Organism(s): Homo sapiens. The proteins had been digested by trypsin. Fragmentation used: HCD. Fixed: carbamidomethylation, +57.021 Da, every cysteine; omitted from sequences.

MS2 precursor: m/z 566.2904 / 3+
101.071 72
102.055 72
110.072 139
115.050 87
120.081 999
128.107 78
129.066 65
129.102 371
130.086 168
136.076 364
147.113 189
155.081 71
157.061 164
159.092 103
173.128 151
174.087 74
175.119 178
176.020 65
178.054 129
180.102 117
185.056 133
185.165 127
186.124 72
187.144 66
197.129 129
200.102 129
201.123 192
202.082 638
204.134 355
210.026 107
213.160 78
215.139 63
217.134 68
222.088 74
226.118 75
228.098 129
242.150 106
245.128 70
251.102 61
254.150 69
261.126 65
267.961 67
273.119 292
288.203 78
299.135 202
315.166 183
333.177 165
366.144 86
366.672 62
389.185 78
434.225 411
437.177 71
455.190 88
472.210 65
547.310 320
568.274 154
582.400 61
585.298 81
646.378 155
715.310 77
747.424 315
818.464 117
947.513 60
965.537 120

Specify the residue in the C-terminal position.
Lysine (K).

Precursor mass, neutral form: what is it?
1695.849 Da, found by subtracting 1.00728 from the m/z and multiplying the difference by 3.

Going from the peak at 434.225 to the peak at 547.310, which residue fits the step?
Gap of 113.085 observed, consistent with residue mass 113.084 for leucine or isoleucine (L/I).

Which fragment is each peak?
{"y1 +K": 147.113, "y2 +G": 204.134, "y3 +E": 333.177, "y4 +T": 434.225, "y5 +I": 547.310, "y6 +V": 646.378, "y7 +T": 747.424, "y8 +A": 818.464, "y9 +F": 965.537, "b2 +SN": 202.082, "b3 +A": 273.119, "b6 +AGA": 472.210, "b7 +L": 585.298, "y1-18": 129.102, "y1-17": 130.086, "y2-18": 186.124, "y3-18": 315.166, "y9-18": 947.513, "b2-17": 185.056, "b6-17": 455.190, "b7-17": 568.274, "b8-17": 715.310, "a2": 174.087, "a3": 245.128, "int. AG-28": 101.071, "int. AG": 129.066, "int. TV-28": 173.128, "int. VI-28": 185.165, "int. IT-28": 187.144, "int. IT-18": 197.129, "int. AAG": 200.102, "int. TV": 201.123, "int. VI": 213.160, "int. IT": 215.139, "int. GAL": 242.150, "int. LM(+15.99)": 261.126, "int. GALM(+15.99)": 389.185, "imm E": 102.055, "imm F": 120.081}

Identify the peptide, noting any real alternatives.
SNAAGALM(+15.99)FATVITEGK
Conf.: 99%

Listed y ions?
y1, y2, y3, y4, y5, y6, y7, y8 and y9.

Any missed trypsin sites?
No missed sites.

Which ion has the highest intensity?
Ion: imm F. m/z: 120.081. Corresponds to the immonium ion of phenylalanine.

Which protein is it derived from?
Radial spoke head 14 homolog (RSPH14, Q9UHP6), residues 249 to 265.